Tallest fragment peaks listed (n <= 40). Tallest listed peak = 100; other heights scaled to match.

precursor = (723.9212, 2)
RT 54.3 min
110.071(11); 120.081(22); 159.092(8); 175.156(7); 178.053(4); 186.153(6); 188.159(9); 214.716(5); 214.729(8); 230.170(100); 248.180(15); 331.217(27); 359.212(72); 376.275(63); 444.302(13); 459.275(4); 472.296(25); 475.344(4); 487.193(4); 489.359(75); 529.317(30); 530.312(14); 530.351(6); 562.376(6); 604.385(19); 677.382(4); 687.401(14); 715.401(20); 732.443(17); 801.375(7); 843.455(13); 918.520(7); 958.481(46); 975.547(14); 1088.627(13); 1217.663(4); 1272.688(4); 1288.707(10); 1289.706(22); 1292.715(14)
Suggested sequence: [TMT6plex]-ELGWQDIK[TMT6plex] - 0.99
Molecular formula: C61[13C]8H109N13[15N]2O18; Calculated mass: 1445.8284 Da; Precursor error: -0.4 ppm; Share of listed intensity explained: 76%; Backbone bonds with an ion: 7 of 7; Measured neutral mass: 1445.828 Da
Marked peaks:
110.071(11) "unassigned"; 120.081(22) "unassigned"; 159.092(8) "imm W"; 175.156(7) "unassigned"; 178.053(4) "unassigned"; 186.153(6) "unassigned"; 188.159(9) "unassigned"; 214.716(5) "unassigned"; 214.729(8) "unassigned"; 230.170(100) "intact tag"; 248.180(15) "unassigned"; 331.217(27) "a1"; 359.212(72) "b1"; 376.275(63) "y1"; 444.302(13) "a2"; 459.275(4) "unassigned"; 472.296(25) "b2"; 475.344(4) "unassigned"; 487.193(4) "int GWQD"; 489.359(75) "y2"; 529.317(30) "b3"; 530.312(14) "unassigned"; 530.351(6) "unassigned"; 562.376(6) "unassigned"; 604.385(19) "y3"; 677.382(4) "unassigned"; 687.401(14) "a4"; 715.401(20) "b4"; 732.443(17) "y4"; 801.375(7) "unassigned"; 843.455(13) "b5"; 918.520(7) "y5"; 958.481(46) "b6"; 975.547(14) "y6"; 1088.627(13) "y7"; 1217.663(4) "unassigned"; 1272.688(4) "unassigned"; 1288.707(10) "unassigned"; 1289.706(22) "unassigned"; 1292.715(14) "unassigned"

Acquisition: Digestion was done with trypsin.